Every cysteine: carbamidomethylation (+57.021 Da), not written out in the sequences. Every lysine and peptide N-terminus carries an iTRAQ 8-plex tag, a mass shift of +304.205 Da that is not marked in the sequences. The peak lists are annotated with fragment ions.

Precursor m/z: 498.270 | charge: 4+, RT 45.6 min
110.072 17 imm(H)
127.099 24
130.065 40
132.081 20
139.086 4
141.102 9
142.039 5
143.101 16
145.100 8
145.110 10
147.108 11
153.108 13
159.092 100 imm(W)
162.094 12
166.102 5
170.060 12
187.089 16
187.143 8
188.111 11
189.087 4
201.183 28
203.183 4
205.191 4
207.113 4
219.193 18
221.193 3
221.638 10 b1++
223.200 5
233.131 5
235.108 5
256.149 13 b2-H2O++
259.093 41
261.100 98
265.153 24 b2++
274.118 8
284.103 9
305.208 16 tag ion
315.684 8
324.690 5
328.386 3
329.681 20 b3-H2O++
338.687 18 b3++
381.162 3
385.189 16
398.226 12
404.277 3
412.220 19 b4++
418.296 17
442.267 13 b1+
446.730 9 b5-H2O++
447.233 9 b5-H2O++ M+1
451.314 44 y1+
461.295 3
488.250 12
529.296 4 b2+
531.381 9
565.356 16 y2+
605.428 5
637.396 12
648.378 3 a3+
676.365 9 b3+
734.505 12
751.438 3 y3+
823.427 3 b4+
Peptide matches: {"HSFFSTIDWNK": "99%"}
Modifications: only the fixed ones; Chemical formula: C79[13C]14H136N22[15N]2O24; Calculated monoisotopic mass: 1989.0570 Da; Intensity explained: 38%; Bonds covered: 7 of 10; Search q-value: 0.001; Neutral mass: 1989.051 Da; Residues whose order the peaks leave open: S5-D8

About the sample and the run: The protease used was trypsin. Instrument of acquisition: Q Exactive.